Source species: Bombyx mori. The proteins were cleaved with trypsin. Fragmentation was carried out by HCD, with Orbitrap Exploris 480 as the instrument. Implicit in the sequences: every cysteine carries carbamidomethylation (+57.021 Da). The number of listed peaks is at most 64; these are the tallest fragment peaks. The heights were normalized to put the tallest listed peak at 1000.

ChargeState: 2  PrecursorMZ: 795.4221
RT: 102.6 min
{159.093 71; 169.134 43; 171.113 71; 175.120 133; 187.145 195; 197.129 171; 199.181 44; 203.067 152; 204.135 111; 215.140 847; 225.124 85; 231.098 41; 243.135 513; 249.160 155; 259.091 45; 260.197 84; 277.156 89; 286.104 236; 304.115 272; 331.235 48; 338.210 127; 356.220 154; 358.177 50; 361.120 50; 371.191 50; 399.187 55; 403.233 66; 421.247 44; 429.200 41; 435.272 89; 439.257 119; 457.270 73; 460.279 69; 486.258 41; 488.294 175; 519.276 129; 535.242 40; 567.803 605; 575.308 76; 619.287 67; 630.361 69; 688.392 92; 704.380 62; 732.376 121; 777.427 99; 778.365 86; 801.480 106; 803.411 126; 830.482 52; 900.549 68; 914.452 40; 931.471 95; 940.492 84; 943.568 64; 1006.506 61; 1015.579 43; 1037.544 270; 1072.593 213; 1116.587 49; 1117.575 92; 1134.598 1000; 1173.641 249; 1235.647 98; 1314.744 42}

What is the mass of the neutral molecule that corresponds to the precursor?
1588.830 Da. Working: subtract the proton mass 1.00728 from the m/z, then multiply by 2.

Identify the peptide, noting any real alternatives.
SDTLTGDVLLDEALK
Estimated confidence: near certain, 99%

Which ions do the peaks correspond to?
b3 304.12
y11 1173.64
b3-H2O 286.10
y10 1072.59
b2 203.07
y7 801.48
y6 688.39
y2 260.20
y5 575.31
y4 460.28
y8 900.55
b4-H2O 399.19
y3 331.24
y9 1015.58
internal-LDEA 429.20

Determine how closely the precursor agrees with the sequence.
The m/z calculates to 795.4171, so the error is +6.3 ppm.

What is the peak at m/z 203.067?
m/z 203.067 corresponds to b2, i.e. the first 2 residues (SD), charge 1+.

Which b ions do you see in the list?
b2 and b3.